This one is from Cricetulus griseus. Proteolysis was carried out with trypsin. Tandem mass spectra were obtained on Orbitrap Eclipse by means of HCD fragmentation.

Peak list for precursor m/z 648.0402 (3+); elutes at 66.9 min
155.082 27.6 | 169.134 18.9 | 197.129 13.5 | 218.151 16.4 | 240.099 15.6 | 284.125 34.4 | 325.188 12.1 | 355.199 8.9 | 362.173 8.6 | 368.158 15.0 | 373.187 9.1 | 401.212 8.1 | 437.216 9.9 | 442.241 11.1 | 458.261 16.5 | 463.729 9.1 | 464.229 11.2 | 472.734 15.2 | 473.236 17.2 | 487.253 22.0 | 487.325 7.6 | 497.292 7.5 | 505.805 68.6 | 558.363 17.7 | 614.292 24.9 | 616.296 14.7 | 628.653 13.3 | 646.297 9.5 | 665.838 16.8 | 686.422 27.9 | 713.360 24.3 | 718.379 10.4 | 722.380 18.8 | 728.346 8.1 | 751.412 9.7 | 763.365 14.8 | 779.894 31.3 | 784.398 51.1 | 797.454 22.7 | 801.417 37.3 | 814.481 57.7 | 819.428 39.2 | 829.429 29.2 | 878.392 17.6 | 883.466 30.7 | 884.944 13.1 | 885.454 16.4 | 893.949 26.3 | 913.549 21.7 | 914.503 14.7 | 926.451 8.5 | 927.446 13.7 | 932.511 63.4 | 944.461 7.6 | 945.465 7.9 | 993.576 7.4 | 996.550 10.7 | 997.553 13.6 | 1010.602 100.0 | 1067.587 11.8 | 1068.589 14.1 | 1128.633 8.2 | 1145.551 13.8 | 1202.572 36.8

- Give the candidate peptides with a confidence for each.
  SKLEPYTLPVQQANLIK - 99%

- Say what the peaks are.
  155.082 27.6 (?) | 169.134 18.9 (internal-PV-CO) | 197.129 13.5 (internal-PV) | 218.151 16.4 (?) | 240.099 15.6 (?) | 284.125 34.4 (?) | 325.188 12.1 (internal-PVQ) | 355.199 8.9 (?) | 362.173 8.6 (internal-PYT) | 368.158 15.0 (?) | 373.187 9.1 (?) | 401.212 8.1 (b7-H2O^2) | 437.216 9.9 (?) | 442.241 11.1 (?) | 458.261 16.5 (b4) | 463.729 9.1 (?) | 464.229 11.2 (?) | 472.734 15.2 (?) | 473.236 17.2 (?) | 487.253 22.0 (?) | 487.325 7.6 (y4) | 497.292 7.5 (y9-NH3^2) | 505.805 68.6 (y9^2) | 558.363 17.7 (y5) | 614.292 24.9 (?) | 616.296 14.7 (?) | 628.653 13.3 (?) | 646.297 9.5 (?) | 665.838 16.8 (?) | 686.422 27.9 (y6) | 713.360 24.3 (?) | 718.379 10.4 (b6) | 722.380 18.8 (?) | 728.346 8.1 (?) | 751.412 9.7 (?) | 763.365 14.8 (?) | 779.894 31.3 (?) | 784.398 51.1 (?) | 797.454 22.7 (y7-NH3) | 801.417 37.3 (b7-H2O) | 814.481 57.7 (y7) | 819.428 39.2 (b7) | 829.429 29.2 (?) | 878.392 17.6 (?) | 883.466 30.7 (?) | 884.944 13.1 (?) | 885.454 16.4 (?) | 893.949 26.3 (?) | 913.549 21.7 (y8) | 914.503 14.7 (b8-H2O) | 926.451 8.5 (?) | 927.446 13.7 (?) | 932.511 63.4 (b8) | 944.461 7.6 (?) | 945.465 7.9 (?) | 993.576 7.4 (y9-NH3) | 996.550 10.7 (?) | 997.553 13.6 (?) | 1010.602 100.0 (y9) | 1067.587 11.8 (?) | 1068.589 14.1 (?) | 1128.633 8.2 (b10) | 1145.551 13.8 (?) | 1202.572 36.8 (?)
Probable second peptide in the scan: QQQFNVQALVAVGDHASK [z=3] - y4 = 442.241, y6 = 614.292, b5 = 646.297, y7 = 713.360, y8 = 784.398, y9 = 883.466, b8 = 944.461, y10 = 996.550, y11 = 1067.587